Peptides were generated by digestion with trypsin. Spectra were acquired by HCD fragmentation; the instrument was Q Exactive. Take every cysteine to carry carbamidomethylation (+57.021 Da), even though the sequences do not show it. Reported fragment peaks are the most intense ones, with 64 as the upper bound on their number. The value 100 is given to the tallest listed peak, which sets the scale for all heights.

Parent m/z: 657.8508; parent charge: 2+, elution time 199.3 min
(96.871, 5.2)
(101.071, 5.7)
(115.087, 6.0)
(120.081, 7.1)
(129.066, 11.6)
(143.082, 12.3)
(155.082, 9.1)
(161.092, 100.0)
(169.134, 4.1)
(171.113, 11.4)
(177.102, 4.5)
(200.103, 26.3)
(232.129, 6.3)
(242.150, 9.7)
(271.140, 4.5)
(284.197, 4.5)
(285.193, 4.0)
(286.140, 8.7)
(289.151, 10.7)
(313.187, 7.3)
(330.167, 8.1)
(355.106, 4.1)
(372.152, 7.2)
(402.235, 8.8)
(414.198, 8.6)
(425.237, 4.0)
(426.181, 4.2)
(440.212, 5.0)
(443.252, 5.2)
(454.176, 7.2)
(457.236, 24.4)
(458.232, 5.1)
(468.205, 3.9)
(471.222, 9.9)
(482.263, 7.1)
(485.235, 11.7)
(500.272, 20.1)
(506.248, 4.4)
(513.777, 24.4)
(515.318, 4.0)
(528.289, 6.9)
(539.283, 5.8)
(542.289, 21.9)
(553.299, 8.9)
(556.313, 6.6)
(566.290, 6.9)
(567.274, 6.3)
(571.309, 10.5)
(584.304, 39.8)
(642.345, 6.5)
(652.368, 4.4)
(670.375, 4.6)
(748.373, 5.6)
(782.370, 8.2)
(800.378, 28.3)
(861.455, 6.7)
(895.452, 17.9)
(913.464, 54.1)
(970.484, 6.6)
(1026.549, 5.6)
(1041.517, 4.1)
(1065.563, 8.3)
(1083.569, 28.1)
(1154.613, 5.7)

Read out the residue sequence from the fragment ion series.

For the precursor at m/z 657.8508 in charge state 2+, the neutral mass is 1313.687 Da.

y ladder as read from the C-terminus, with water plus a proton (19.018) as the base:
y2 161.092: +142.074 = perhaps A + A
y3 232.129: +71.037 = A
y4 289.151: +57.022 = G
y5 402.235: +113.084 = L/I
y6 515.318: +113.083 = L/I
What is left from the last y ion to MH+: 799.38 = a gap, left open

b series, N-terminal end first, starting from the mass of a proton (1.007):
b2 171.113: +170.106 = a gap (could be A + V, or G + L/I, in either order)
b3 286.140: +115.027 = D
b4 414.198: +128.058 = Q
b5 485.235: +71.037 = A
b6 584.304: +99.069 = V
b8 800.378: +216.074 = a gap (could be D + T, or E + S, in either order)
b9 913.464: +113.086 = L/I
b10 1026.549: +113.085 = L/I
b11 1083.569: +57.020 = G
b12 1154.613: +71.044 = A
Gap between the last b ion and the whole peptide (MH+, less water): 142.07 = perhaps A + A

These singly charged ions give only part of the sequence: {170.106}DQAV{216.074}LLGA{142.074}. Mass does not tell L from I, so L stands for either.

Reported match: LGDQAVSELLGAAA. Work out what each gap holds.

LG accounts for the 170.106 gap (calc. 170.106).
SE accounts for the 216.074 gap (calc. 216.075).
AA accounts for the 142.074 gap (calc. 142.074).
The whole peptide comes to 1313.683 Da, against 1313.687 measured.

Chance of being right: 0.99
What each peak is: 101.071 immonium Q; 129.066 internal-GA; 143.082 y_2-H2O; 161.092 y_2; 171.113 b_2; 200.103 internal-QA; 232.129 y_3; 242.150 internal-LGA; 271.140 y_4-H2O; 284.197 internal-LLG; 286.140 b_3; 289.151 y_4; 313.187 internal-LGAA; 330.167 internal-SEL; 372.152 internal-GDQA; 402.235 y_5; 414.198 b_4; 443.252 internal-SELL; 468.205 b_5-NH3; 485.235 b_5; 515.318 y_6; 556.313 a_6; 566.290 b_6-H2O; 567.274 b_6-NH3; 584.304 b_6; 782.370 b_8-H2O; 800.378 b_8; 895.452 b_9-H2O; 913.464 b_9; 1026.549 b_10; 1065.563 b_11-H2O; 1083.569 b_11; 1154.613 b_12